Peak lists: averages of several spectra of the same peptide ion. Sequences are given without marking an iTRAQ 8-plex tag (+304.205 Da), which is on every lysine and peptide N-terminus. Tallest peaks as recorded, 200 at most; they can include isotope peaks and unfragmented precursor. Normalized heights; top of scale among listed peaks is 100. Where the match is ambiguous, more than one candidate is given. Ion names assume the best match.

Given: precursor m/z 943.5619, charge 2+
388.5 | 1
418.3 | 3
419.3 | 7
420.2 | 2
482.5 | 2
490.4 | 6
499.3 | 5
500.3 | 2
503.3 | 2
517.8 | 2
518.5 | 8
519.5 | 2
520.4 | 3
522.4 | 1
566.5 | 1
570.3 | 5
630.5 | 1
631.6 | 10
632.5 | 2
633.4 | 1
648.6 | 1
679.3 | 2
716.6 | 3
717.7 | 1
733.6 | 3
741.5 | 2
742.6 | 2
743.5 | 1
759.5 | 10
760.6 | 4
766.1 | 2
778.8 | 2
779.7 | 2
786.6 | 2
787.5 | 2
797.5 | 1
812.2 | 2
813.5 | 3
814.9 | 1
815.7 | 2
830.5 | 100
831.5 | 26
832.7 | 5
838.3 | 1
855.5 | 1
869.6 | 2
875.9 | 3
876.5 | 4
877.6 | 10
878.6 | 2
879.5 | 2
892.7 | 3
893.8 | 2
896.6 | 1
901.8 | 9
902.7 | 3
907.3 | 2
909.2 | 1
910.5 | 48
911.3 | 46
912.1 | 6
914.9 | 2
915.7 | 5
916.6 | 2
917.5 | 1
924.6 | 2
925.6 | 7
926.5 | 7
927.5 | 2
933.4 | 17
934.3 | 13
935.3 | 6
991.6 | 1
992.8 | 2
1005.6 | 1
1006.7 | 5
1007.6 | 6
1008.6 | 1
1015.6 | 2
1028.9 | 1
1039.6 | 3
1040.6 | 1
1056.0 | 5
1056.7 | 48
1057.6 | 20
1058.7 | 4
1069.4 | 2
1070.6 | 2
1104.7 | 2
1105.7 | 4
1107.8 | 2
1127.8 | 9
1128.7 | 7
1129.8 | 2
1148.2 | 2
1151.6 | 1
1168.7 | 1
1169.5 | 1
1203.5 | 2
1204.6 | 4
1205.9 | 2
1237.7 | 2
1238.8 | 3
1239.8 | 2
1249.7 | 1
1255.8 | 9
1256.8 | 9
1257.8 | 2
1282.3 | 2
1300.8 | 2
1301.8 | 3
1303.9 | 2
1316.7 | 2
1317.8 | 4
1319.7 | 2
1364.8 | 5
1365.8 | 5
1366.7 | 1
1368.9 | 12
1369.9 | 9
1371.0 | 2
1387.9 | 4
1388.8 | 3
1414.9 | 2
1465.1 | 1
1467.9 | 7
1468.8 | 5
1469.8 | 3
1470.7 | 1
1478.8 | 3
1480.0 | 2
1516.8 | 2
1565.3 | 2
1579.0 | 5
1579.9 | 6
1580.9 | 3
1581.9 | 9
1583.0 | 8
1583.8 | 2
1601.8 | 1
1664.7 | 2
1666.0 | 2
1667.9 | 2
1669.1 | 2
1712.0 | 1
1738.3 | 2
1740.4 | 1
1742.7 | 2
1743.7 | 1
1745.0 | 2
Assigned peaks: 499.3 is y4, 570.3 is y5 +A, 733.6 is y6 +Y, 1056.7 is y9 +IIP, 1127.8 is y10 +A, 1255.8 is y11 +Q, 1368.9 is y12 +L, 419.3 is b1 +N, 518.5 is b2 +V, 631.6 is b3 +L, 759.5 is b4 +Q, 1387.9 is b10, 1238.8 is y11-NH3, 741.5 is b4-H2O, 1581.9 is b12-NH3, 490.4 is a2, 915.7 is a6, 830.5 is y7 or b5, 420.2 is b1 isotope, 519.5 is b2 isotope, 632.5 is b3 isotope, 760.6 is b4 isotope, 1057.6 is y9 isotope, 1128.7 is y10 isotope, 1239.8 is y11-NH3 isotope, 1256.8 is y11 isotope, 1388.8 is b10 isotope, 1583.0 is b12-NH3 isotope
Suggested sequence: NVLQAIIPYAPNLR
Certainty: 0.99
Next best: none
PTMs: only the fixed ones
Chemical formula: C80[13C]7H144N23[15N]O22
Theoretical neutral mass: 1885.1092 Da
Share of listed intensity explained: 41%
Bond coverage: 8 of 13
From protein: 3-oxo-Delta(4,5)-steroid 5-beta-reductase (VEP1, Q9STX2)
Protein positions: 125-138
Species: Arabidopsis thaliana

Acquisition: The sample was obtained from Arabidopsis thaliana. Fragmentation type: CID. Fragment m/z values are accurate only to about 0.5.